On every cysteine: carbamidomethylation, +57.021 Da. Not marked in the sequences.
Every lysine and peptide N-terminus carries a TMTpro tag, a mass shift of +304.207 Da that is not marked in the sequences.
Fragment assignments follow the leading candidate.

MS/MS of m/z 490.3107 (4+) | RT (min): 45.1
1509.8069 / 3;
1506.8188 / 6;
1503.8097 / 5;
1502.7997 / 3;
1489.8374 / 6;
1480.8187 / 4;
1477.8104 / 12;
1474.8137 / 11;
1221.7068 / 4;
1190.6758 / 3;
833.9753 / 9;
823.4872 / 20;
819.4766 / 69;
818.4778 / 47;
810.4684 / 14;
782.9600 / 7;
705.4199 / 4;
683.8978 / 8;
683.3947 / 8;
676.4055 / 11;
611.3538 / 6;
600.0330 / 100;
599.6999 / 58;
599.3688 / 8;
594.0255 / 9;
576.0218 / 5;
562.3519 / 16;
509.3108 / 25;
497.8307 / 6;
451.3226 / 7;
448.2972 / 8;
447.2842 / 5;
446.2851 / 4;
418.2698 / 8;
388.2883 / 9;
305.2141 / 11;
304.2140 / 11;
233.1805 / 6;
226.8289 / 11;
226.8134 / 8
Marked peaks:
451.3226  y1+ +K
304.2140  y2++ +R
418.2698  y4++ +ID
1221.7068  y8+
611.3538  y8++
448.2972  b3++ +KAS
497.8307  b4++ +V
562.3519  b5++ +E
676.4055  b7++ +ID
705.4199  y3-NH3+
305.2141  intact tag
Sequence: KASVEIDRK
Confidence: high
Formula: C68[13C]21H155N17[15N]6O24
Precursor error: -0.3 ppm
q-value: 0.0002
Neutral mass: 1957.214 Da
Order not fixed by the main ion series: A2-S3, I6-D7

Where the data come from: The protein sample was treated with trypsin for digestion. Instrument of acquisition: Orbitrap Fusion Lumos.